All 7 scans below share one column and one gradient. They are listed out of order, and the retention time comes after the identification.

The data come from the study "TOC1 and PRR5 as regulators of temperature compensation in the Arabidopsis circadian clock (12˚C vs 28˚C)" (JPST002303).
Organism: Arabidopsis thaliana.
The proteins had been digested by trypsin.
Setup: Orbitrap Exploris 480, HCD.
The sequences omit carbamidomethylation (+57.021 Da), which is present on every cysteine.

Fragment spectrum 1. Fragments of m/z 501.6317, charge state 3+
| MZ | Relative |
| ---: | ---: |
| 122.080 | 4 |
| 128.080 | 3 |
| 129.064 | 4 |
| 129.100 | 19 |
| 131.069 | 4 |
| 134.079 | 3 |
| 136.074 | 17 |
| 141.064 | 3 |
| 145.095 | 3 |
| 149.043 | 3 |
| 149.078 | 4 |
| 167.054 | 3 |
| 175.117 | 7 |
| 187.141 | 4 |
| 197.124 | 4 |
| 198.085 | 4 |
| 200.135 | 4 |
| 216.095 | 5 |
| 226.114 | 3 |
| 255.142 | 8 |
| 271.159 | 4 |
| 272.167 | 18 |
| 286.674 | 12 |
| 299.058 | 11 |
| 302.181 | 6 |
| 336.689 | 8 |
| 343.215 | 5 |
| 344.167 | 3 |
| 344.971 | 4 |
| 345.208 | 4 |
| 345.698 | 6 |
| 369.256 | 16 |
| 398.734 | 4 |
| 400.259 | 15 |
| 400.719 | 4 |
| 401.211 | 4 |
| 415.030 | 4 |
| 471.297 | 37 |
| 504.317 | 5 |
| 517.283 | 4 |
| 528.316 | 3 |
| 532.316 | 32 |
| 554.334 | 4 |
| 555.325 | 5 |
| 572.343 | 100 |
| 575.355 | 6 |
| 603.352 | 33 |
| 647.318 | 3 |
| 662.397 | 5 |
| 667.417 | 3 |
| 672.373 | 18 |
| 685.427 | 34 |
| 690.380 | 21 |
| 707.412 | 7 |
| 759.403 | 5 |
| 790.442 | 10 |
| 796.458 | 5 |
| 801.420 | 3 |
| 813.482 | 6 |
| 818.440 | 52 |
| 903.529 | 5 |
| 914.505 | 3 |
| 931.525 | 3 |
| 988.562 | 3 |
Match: RVIYASQITAKPR
Confidence: almost certain
Assignments:
| m/z | ion |
|---|---|
| 572.343 | y5 |
| 818.440 | b7 |
| 471.297 | y4 |
| 685.427 | y6 |
| 603.352 | b5 |
| 532.316 | b4 |
| 690.380 | b6 |
| 272.167 | y2 |
| 672.373 | b6-H2O |
| 136.074 | imm(Y) |
| 369.256 | b3 |
| 400.259 | y3 |
| 286.674 | y5 2+ |
| 790.442 | a7 |
| 255.142 | y2-NH3 |
| 336.689 | b6-H2O 2+ |
| 175.117 | y1 |
| 345.698 | b6 2+ |
| 813.482 | y7 |
| 575.355 | a5 |
| 302.181 | b5 2+ |
| 796.458 | y7-NH3 |
| 555.325 | y5-NH3 |
| 903.529 | a8 |
| 216.095 | internal-SQ |
| 343.215 | y6 2+ |
| 400.719 | b7-H2O 2+ |
| 200.135 | internal-AK |
| 554.334 | y5-H2O |
| 401.211 | b7-NH3 2+ |
| 398.734 | y7-NH3 2+ |
| 198.085 | internal-SQ-H2O |
| 931.525 | b8 |
| 801.420 | b7-NH3 |
| 914.505 | b8-NH3 |
| 667.417 | y6-H2O |
Elution time: 27.5 minutes

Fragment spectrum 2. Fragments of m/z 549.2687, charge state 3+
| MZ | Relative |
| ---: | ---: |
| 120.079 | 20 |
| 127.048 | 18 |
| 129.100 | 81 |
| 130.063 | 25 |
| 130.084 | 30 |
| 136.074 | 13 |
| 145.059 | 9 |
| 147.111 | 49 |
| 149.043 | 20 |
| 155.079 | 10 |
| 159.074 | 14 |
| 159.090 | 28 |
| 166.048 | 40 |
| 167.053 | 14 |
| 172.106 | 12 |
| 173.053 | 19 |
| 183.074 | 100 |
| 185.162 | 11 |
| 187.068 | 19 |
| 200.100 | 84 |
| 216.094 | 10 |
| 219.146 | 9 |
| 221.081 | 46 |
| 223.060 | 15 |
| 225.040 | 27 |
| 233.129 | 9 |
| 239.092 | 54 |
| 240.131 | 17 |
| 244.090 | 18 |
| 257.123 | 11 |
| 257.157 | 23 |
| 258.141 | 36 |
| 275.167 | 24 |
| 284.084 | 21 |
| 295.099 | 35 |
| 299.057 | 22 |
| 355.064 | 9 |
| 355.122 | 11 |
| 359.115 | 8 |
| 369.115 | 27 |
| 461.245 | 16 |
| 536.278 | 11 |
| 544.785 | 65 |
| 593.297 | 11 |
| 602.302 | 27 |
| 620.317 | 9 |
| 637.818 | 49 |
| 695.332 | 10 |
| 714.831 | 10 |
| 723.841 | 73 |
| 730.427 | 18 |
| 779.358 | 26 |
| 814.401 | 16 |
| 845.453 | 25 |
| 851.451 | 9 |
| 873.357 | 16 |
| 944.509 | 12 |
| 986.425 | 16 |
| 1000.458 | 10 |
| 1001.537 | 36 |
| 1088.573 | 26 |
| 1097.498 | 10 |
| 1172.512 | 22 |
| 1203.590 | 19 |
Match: AQGDADSGVDRLWQK
Confidence: almost certain
Assignments:
| m/z | ion |
|---|---|
| 183.074 | b2-NH3 |
| 200.100 | b2 |
| 129.100 | y1-H2O |
| 723.841 | y13 2+ |
| 544.785 | y9 2+ |
| 147.111 | y1 |
| 637.818 | y11 2+ |
| 258.141 | y2-NH3 |
| 1001.537 | y8 |
| 130.084 | y1-NH3 |
| 159.090 | imm(W) |
| 602.302 | y10 2+ |
| 1088.573 | y9 |
| 779.358 | y14-NH3 2+ |
| 845.453 | y6 |
| 275.167 | y2 |
| 257.157 | y2-H2O |
| 173.053 | internal-GD |
| 187.068 | internal-DA |
| 1203.590 | y10 |
| 730.427 | y5 |
| 127.048 | internal-SG-H2O |
| 244.090 | internal-GDA |
| 461.245 | y3 |
| 159.074 | internal-DA-CO |
| 172.106 | a2 |
| 944.509 | y7 |
| 355.122 | b4-NH3 |
| 593.297 | y10-H2O 2+ |
| 536.278 | y9-NH3 2+ |
| 257.123 | b3 |
| 714.831 | y13-H2O 2+ |
| 695.332 | y12 2+ |
| 145.059 | internal-SG |
| 359.115 | internal-GDAD |
Elution time: 40.2 minutes

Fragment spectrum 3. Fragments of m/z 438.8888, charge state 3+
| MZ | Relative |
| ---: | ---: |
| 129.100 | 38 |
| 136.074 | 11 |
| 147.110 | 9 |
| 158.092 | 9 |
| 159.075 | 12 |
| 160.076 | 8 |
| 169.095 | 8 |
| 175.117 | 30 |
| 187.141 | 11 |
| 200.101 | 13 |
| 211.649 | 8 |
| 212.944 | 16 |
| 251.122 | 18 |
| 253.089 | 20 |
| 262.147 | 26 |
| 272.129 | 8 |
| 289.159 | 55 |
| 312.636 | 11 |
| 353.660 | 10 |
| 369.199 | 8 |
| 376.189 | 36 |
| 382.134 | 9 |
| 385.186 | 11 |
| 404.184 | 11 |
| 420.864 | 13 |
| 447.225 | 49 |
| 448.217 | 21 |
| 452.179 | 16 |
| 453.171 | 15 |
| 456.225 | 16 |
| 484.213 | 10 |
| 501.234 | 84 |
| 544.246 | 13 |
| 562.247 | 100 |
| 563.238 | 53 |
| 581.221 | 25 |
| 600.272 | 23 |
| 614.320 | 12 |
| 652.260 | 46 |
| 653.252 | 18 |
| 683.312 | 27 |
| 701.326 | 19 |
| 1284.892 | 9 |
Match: RNNASGTLPDNR
Confidence: almost certain
Assignments:
| m/z | ion |
|---|---|
| 562.247 | b11-NH3 2+ |
| 501.234 | y4 |
| 289.159 | y2 |
| 447.225 | b9-H2O 2+ |
| 175.117 | y1 |
| 683.312 | b7-H2O |
| 600.272 | b6 |
| 701.326 | b7 |
| 251.122 | y4 2+ |
| 456.225 | b4 |
| 614.320 | y5 |
| 385.186 | b3 |
| 404.184 | y3 |
| 484.213 | y4-NH3 |
| 158.092 | y1-NH3 |
| 272.129 | b5 2+ |
Elution time: 6.1 minutes

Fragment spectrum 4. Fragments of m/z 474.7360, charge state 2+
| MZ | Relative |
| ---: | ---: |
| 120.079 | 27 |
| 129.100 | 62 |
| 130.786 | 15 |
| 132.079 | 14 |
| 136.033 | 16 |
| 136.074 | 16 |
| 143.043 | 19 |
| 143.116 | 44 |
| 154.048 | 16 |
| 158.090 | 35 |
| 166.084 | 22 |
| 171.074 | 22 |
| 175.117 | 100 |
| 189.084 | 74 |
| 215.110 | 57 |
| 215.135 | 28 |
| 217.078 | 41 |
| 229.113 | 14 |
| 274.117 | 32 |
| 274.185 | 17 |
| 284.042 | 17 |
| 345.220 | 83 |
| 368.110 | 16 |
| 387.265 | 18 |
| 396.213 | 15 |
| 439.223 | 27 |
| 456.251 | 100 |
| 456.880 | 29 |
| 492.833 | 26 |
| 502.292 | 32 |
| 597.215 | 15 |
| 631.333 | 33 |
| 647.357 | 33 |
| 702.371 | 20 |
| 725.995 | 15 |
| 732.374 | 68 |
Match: SETEDIVR
Confidence: almost certain
Assignments:
| m/z | ion |
|---|---|
| 175.117 | y1 |
| 189.084 | a2 |
| 732.374 | y6 |
| 217.078 | b2 |
| 158.090 | y1-NH3 |
| 631.333 | y5 |
| 502.292 | y4 |
| 387.265 | y3 |
| 274.185 | y2 |
Elution time: 18.2 minutes

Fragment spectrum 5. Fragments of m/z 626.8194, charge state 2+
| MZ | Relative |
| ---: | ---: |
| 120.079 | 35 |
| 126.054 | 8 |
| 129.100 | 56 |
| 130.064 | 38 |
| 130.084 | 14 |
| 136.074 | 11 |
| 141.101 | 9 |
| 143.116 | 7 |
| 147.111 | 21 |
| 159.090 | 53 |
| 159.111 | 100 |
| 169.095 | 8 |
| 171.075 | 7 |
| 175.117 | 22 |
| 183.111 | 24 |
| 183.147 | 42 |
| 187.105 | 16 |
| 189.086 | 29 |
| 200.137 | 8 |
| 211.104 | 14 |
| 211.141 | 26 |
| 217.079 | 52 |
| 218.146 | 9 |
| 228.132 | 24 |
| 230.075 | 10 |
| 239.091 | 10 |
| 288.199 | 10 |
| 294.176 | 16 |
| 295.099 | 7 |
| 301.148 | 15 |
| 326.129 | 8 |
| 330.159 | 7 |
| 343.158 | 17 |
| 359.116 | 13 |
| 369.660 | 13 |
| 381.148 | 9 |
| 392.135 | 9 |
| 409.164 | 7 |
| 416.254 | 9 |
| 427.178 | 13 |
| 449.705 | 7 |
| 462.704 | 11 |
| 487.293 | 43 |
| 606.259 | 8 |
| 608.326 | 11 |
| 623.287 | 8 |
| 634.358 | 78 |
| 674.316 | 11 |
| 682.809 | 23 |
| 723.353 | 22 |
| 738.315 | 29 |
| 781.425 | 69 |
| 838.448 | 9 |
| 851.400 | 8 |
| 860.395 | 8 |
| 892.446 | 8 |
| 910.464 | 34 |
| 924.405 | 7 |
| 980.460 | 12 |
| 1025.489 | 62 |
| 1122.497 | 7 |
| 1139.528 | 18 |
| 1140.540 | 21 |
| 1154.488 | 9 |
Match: LNDEFFAQIR
Confidence: almost certain
Assignments:
| m/z | ion |
|---|---|
| 634.358 | y5 |
| 781.425 | y6 |
| 1025.489 | y8 |
| 487.293 | y4 |
| 120.079 | imm(F) |
| 910.464 | y7 |
| 228.132 | b2 |
| 175.117 | y1 |
| 1140.540 | y9 13C |
| 1139.528 | y9 |
| 343.158 | b3 |
| 211.104 | b2-NH3 |
| 359.116 | internal-NDE |
| 288.199 | y2 |
| 416.254 | y3 |
| 200.137 | a2 |
| 326.129 | b3-NH3 |
| 892.446 | y7-H2O |
| 1122.497 | y9-NH3 |
Elution time: 67.0 minutes

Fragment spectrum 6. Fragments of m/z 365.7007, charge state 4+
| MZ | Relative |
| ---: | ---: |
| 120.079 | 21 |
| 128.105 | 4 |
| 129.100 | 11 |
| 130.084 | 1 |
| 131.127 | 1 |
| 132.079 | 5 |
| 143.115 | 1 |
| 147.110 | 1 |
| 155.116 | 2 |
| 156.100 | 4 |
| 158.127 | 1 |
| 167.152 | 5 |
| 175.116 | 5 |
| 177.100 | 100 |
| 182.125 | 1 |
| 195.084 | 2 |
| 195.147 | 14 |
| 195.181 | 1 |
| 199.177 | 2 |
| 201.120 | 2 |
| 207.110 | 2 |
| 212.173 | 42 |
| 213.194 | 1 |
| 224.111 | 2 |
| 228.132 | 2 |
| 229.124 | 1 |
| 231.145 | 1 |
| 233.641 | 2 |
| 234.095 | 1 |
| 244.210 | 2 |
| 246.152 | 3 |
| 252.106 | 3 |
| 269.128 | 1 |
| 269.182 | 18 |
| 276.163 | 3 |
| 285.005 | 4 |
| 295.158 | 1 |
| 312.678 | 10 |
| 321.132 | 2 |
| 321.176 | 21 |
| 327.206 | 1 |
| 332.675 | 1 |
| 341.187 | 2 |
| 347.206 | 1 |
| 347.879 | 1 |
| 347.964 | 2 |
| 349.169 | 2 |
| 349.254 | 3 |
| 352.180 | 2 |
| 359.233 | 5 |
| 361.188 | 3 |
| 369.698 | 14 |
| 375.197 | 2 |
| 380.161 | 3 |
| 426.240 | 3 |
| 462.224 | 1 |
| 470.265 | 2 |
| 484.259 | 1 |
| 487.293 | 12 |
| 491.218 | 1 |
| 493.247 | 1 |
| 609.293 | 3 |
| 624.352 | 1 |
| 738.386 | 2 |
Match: FKAFDLGGHQIAR
Confidence: almost certain
Assignments:
| m/z | ion |
|---|---|
| 120.079 | imm(F) |
| 369.698 | y7 2+ |
| 487.293 | y4 |
| 312.678 | y5 2+ |
| 175.116 | y1 |
| 359.233 | y3 |
| 361.188 | y7-NH3 2+ |
| 276.163 | b2 |
| 246.152 | y2 |
| 252.106 | internal-GGH |
| 426.240 | y8 2+ |
| 609.293 | b5 |
| 380.161 | internal-GGHQ |
| 738.386 | y7 |
| 341.187 | y6 2+ |
| 470.265 | y4-NH3 |
| 228.132 | internal-LGG |
| 462.224 | internal-KAFD |
| 624.352 | y5 |
| 347.206 | b3 |
| 332.675 | y6-NH3 2+ |
| 229.124 | y2-NH3 |
Elution time: 44.8 minutes

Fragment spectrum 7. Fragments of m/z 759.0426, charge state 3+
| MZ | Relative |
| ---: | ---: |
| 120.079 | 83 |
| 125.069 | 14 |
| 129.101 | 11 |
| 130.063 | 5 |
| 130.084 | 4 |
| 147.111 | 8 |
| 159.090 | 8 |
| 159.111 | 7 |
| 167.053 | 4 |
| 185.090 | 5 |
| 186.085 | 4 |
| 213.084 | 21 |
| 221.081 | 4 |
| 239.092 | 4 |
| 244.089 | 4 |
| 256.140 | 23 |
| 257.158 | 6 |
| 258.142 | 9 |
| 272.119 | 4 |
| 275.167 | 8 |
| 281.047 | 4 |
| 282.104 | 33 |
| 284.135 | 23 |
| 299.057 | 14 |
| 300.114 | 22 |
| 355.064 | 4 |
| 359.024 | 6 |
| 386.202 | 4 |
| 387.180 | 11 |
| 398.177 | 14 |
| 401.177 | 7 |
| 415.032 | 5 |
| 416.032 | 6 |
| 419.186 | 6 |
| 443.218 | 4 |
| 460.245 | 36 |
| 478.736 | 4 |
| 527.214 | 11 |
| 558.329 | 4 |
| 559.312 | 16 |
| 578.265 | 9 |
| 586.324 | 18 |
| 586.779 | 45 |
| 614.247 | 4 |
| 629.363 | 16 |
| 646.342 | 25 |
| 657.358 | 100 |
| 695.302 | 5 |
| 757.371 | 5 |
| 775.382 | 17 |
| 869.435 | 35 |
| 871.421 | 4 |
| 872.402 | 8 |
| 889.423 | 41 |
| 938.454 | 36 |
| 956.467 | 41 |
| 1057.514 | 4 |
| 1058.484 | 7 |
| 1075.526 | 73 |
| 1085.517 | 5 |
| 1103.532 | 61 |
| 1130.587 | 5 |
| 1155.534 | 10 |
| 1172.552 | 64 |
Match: RQTSLAPDSFPWNESVGQQK
Confidence: almost certain
Assignments:
| m/z | ion |
|---|---|
| 657.358 | b6 |
| 120.079 | imm(F) |
| 1172.552 | y10 |
| 1103.532 | b10 |
| 586.779 | y10 2+ |
| 889.423 | y8 |
| 956.467 | b9 |
| 938.454 | b9-H2O |
| 460.245 | y4 |
| 869.435 | b8 |
| 282.104 | internal-PDS-H2O |
| 646.342 | y6 |
| 284.135 | internal-PW |
| 256.140 | internal-PW-CO |
| 300.114 | internal-PDS |
| 213.084 | internal-PD |
| 586.324 | b5 |
| 775.382 | y7 |
| 629.363 | a6 |
| 559.312 | y5 |
| 398.177 | internal-PWN |
| 527.214 | internal-PWNE |
| 129.101 | y1-H2O |
| 1155.534 | y10-NH3 |
| 258.142 | y2-NH3 |
| 578.265 | y10-NH3 2+ |
| 159.090 | imm(W) |
| 275.167 | y2 |
| 872.402 | y8-NH3 |
| 147.111 | y1 |
| 1058.484 | y9-NH3 |
| 257.158 | y2-H2O |
| 185.090 | internal-PD-CO |
| 1085.517 | b10-H2O |
| 757.371 | y7-H2O |
| 478.736 | b9 2+ |
| 244.089 | internal-NE |
| 443.218 | y4-NH3 |
| 871.421 | y8-H2O |
| 130.084 | y1-NH3 |
| 558.329 | a5 |
| 614.247 | internal-PWNES |
| 386.202 | y3-NH3 |
| 186.085 | internal-GQ |
Elution time: 62.7 minutes